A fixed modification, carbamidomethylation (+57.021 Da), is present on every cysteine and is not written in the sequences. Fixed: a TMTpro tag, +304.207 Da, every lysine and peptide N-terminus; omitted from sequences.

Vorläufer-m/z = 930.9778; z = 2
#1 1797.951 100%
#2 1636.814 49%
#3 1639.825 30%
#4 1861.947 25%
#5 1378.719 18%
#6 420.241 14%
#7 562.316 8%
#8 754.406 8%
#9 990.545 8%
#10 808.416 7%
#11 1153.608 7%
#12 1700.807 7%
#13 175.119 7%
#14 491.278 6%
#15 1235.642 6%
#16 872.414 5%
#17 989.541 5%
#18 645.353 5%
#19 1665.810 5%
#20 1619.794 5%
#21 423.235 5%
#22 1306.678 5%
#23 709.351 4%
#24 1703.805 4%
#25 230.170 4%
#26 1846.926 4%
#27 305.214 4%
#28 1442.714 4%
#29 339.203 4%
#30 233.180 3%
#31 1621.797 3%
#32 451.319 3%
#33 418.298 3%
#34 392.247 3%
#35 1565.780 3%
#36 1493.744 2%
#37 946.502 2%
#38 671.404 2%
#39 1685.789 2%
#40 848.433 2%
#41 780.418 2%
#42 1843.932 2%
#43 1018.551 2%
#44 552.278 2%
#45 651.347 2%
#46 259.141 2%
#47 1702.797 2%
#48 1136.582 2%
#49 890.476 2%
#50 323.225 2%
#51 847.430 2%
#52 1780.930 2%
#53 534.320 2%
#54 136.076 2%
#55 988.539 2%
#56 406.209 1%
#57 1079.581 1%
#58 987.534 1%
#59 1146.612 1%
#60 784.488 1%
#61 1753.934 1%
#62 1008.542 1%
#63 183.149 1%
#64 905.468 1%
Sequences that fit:
1. DAAM[Oxidation]YPIQVEFTR, probability 99%
Modified residues: oxidation on M4
Share of listed intensity explained: 23%
Precursor neutral mass: 1859.941 Da
Ion assignments: b1 (420.241), b3 (562.316), b5-CH4SO (808.416), y1 (175.119), b2 (491.278), y10-CH4SO (1235.642), b5 (872.414), y8 (989.541), b4-CH4SO (645.353), y3 (423.235), y11-CH4SO (1306.678), b4 (709.351), whole tag (305.214), a1 (392.247), b7-CH4SO (1018.551), y4 (552.278), y5 (651.347), y2-NH3 (259.141), a3 (534.320), immonium Y (136.076), y3-NH3 (406.209), b8-CH4SO (1146.612), b6-CH4SO (905.468)

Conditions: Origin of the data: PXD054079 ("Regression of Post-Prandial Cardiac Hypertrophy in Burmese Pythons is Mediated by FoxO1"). The biological source of the sample is Python bivittatus. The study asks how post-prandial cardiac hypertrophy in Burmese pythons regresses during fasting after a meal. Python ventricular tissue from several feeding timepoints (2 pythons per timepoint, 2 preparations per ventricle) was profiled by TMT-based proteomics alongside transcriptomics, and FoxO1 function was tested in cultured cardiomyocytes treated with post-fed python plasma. The sample: material: heart ventricle tissue; mixed: pooled feeding timepoints (TMT multiplex). The digesting enzyme was trypsin. The mass spectrometer was Q Exactive HF-X. Fragments with a clear isotope pattern were recalculated as singly charged ions.